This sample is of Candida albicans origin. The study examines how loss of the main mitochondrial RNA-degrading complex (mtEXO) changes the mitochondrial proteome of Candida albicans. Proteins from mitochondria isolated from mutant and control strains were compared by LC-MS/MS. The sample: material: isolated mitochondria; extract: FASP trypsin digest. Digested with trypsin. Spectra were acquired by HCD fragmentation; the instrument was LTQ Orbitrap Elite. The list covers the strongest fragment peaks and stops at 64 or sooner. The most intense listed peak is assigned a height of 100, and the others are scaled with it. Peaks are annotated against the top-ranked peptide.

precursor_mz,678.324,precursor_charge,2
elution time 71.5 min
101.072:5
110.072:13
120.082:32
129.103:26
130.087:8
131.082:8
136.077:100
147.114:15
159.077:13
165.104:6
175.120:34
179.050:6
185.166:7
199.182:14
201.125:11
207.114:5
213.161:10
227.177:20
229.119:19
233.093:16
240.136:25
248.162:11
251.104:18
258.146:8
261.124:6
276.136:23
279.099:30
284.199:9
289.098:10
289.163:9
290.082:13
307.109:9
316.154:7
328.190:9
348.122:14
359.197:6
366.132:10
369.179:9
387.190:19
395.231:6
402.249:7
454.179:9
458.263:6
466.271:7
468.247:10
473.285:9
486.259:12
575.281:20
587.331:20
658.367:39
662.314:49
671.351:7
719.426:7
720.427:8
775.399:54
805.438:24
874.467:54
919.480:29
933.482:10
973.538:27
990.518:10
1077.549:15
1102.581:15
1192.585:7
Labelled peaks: 175.12 y1 +R, 289.16 y2 +N, 402.25 y3 +L, 473.29 y4 +A, 587.33 y5 +N, 658.37 y6 +A, 805.44 y7 +F, 919.48 y8 +N, 990.52 y9 +A, 1077.55 y10 +S, 1192.59 y11 +D, 279.10 b2 +YD, 366.13 b3 +S, 348.12 b3-18, 251.10 a2, 120.08 F immonium, 136.08 Y immonium
Best hit: YDSANFANALNR 99%
Theoretical neutral mass: 1354.6266 Da | Explained intensity: 38% | Cleavages seen: 11 of 11 | From protein: Tyrosine specific protein phosphatases domain-containing protein (CAALFM_C500750CA, A0A1D8PN11) | Location: 247-258 | Organism: Candida albicans | Neutral mass: 1354.633 Da | Residues the ladder does not order: none